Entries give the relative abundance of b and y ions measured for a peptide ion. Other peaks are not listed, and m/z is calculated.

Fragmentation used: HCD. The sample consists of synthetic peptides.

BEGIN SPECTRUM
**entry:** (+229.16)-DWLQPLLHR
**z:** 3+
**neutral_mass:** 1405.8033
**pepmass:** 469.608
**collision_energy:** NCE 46
mz	Rel. Int.	label
175.119	29	y1
312.178	9	y2
345.197	100	b1
425.262	12	y3
531.276	48	b2
538.346	9	y4
635.399	22	y5
644.361	11	b3
772.419	2	b4
END SPECTRUM

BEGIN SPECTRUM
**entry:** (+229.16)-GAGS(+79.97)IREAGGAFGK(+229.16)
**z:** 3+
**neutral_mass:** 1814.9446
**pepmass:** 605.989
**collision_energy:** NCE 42
mz	Rel. Int.	label
120.081	76	Imm-F
287.192	25	b1
290.686	11	y3 2+
358.229	30	b2
376.276	40	y1
415.250	35	b3
418.745	2	y7 2+
433.297	100	y2
561.317	14	y9 2+
580.366	55	y3
617.859	27	y10 2+
651.403	13	y4
708.424	20	y5
765.446	35	y6
836.483	21	y7
965.525	12	y8
END SPECTRUM

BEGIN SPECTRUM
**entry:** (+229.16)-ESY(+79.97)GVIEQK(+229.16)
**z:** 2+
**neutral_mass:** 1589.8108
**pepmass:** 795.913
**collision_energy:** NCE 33
mz	Rel. Int.	label
359.213	100	b1
376.276	76	y1
446.245	28	b2
504.334	72	y2
616.810	2	y8 2+
633.377	58	y3
689.274	12	b3
746.296	14	b4
746.461	39	y4
845.364	38	b5
845.529	5	y5
902.551	17	y6
958.448	27	b6
1087.491	23	b7
1145.581	5	y7
1215.550	14	b8
1232.613	22	y8
END SPECTRUM

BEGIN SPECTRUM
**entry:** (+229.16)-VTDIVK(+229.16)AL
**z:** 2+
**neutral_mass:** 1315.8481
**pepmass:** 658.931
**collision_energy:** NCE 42
mz	Rel. Int.	label
329.239	41	b1
330.236	3	y4 2+
430.286	10	b2
545.313	100	b3
557.865	21	b6 2+
560.397	33	y3
593.384	7	b7 2+
658.397	35	b4
757.466	25	b5
772.549	17	y5
887.576	6	y6
988.624	14	y7
END SPECTRUM

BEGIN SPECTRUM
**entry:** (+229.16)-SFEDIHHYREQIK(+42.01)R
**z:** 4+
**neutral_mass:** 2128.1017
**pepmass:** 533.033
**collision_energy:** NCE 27
mz	Rel. Int.	label
175.119	2	y1
391.216	6	y8 3+
436.259	1	y6 2+
436.902	31	y9 3+
464.271	2	b2
472.240	1	b9 3+
474.597	100	y10 3+
479.745	9	b6 2+
512.939	7	y11 3+
517.791	21	y7 2+
548.275	3	b7 2+
586.320	67	y8 2+
593.313	5	b3
652.337	1	b13 3+
654.850	12	y9 2+
708.340	48	b4
711.392	1	y10 2+
821.424	11	b5
958.483	1	b6
END SPECTRUM

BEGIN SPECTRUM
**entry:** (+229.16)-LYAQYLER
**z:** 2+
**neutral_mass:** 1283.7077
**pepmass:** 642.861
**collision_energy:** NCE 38
mz	Rel. Int.	label
175.119	100	y1
304.162	9	y2
343.254	61	b1
417.246	6	y3
506.318	29	b2
577.355	38	b3
580.309	9	y4
705.413	86	b4
708.367	8	y5
779.405	22	y6
868.477	58	b5
942.468	52	y7
981.561	15	b6
1110.603	19	b7
END SPECTRUM

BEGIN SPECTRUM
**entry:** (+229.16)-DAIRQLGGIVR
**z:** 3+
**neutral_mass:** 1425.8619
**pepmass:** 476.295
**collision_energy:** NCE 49
mz	Rel. Int.	label
175.119	100	y1
274.187	11	y2
343.213	13	b4 2+
345.197	70	b1
407.243	6	b5 2+
416.234	76	b2
449.783	6	y8 2+
492.295	12	b7 2+
501.314	44	y5
520.806	18	b8 2+
529.318	28	b3
614.398	14	y6
685.419	6	b4
742.457	7	y7
END SPECTRUM

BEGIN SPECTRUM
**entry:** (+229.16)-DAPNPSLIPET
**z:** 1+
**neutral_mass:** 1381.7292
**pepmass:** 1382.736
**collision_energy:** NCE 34
mz	Rel. Int.	label
345.197	57	b1
346.161	18	y3
416.234	100	b2
459.245	3	y4
513.287	15	b3
627.330	80	b4
724.383	8	b5
756.414	1	y7
811.415	65	b6
924.499	96	b7
1037.583	52	b8
1263.678	2	b10
END SPECTRUM

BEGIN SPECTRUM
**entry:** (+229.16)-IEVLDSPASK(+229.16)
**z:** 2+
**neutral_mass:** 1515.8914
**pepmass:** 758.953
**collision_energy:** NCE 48
mz	Rel. Int.	label
343.254	47	b1
376.276	22	y1
463.308	22	y2
472.297	100	b2
534.345	6	y3
571.365	28	b3
631.398	23	y4
684.449	12	b4
718.430	17	y5
799.476	21	b5
833.457	3	y6
886.508	2	b6
946.541	3	y7
END SPECTRUM